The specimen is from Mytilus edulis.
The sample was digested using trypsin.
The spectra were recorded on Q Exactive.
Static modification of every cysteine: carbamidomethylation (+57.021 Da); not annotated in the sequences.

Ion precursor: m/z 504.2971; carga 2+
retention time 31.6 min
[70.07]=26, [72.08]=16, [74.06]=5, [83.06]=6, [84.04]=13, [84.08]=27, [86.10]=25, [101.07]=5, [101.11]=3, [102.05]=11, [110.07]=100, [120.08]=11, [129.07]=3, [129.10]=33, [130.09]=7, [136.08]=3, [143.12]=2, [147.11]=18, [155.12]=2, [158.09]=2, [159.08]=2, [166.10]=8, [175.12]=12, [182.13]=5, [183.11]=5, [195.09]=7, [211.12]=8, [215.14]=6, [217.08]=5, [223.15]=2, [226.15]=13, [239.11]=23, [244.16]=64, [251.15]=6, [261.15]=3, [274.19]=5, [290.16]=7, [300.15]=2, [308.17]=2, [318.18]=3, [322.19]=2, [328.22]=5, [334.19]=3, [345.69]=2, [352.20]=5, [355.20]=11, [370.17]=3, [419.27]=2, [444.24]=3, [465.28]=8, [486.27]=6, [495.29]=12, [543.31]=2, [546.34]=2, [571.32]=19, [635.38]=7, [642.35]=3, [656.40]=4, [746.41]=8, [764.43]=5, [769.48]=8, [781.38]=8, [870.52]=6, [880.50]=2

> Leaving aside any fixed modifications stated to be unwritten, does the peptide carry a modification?
No modification to report.

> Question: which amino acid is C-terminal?
Lysine (K).

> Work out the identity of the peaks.
- y1 +K, 147.11
- y2 +P, 244.16
- y4 +AE, 444.24
- y5 +V, 543.31
- y6 +I, 656.40
- y7 +L, 769.48
- y8 +T, 870.52
- b2 +HT, 239.11
- b3 +L, 352.20
- b4 +I, 465.28
- b6 +VA, 635.38
- b7 +E, 764.43
- y1-H2O, 129.10
- y1-NH3, 130.09
- y2-H2O, 226.15
- y3-H2O, 355.20
- b3-H2O, 334.19
- b5-H2O, 546.34
- b7-H2O, 746.41
- a2, 211.12
- prec-H2O++, 495.29
- int(TL), 215.14
- int(VAE), 300.15
- int(TLI), 328.22
- imm P, 70.07
- imm V, 72.08
- imm T, 74.06
- imm E-H2O, 84.04
- imm K-NH3, 84.08
- imm L/I, 86.10
- imm K, 101.11
- imm E, 102.05
- imm H, 110.07

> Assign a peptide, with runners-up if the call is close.
HTLIVAEPK [confident]